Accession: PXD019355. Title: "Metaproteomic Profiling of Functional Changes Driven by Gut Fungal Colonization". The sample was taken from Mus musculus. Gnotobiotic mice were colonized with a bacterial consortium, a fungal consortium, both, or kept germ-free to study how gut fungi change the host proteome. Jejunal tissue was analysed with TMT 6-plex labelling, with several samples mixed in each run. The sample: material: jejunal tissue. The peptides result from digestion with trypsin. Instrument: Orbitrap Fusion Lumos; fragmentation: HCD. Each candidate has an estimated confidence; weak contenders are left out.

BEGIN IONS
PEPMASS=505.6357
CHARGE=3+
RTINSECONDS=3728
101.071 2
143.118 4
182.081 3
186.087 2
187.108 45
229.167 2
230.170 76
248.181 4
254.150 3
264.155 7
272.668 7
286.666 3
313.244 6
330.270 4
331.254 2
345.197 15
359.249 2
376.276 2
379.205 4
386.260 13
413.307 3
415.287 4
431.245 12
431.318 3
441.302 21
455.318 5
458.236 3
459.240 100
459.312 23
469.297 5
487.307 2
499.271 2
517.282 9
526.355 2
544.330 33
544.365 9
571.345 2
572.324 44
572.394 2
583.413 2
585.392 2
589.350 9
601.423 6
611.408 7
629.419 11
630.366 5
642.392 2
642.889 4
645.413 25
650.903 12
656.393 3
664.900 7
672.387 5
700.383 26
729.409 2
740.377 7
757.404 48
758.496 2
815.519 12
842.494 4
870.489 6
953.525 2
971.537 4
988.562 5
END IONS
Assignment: (tmt)-DNIQGITK(tmt)PA
Reliability: almost certain
From protein: Histone H4 (H4c1, P62806); Position in protein: 25-34; Observed mass: 1513.885 Da; Peptide ends: one end was not made by the enzyme; Order not shown by the fragments: P9-A10
Annotated peaks:
- 187.108: y2+
- 544.365: y3+
- 645.413: y4+
- 758.496: y5+
- 815.519: y6+
- 345.197: b1+
- 459.240: b2+
- 572.324: b3+
- 700.383: b4+
- 757.404: b5+
- 870.489: b6+
- 971.537: b7+
- 664.900: b8++
- 526.355: y3-H2O+
- 740.377: b5-NH3+
- 953.525: b7-H2O+
- 656.393: b8-NH3++
- 431.245: a2+
- 544.330: a3+
- 672.387: a4+
- 729.409: a5+
- 842.494: a6+
- 186.087: QG internal
- 431.318: TK(tmt)-CO internal
- 441.302: TK(tmt)-H2O internal
- 455.318: K(tmt)P internal
- 459.312: TK(tmt) internal
- 572.394: ITK(tmt) internal
- 629.419: GITK(tmt) internal
- 101.071: Q immonium
- 230.170: cleaved tag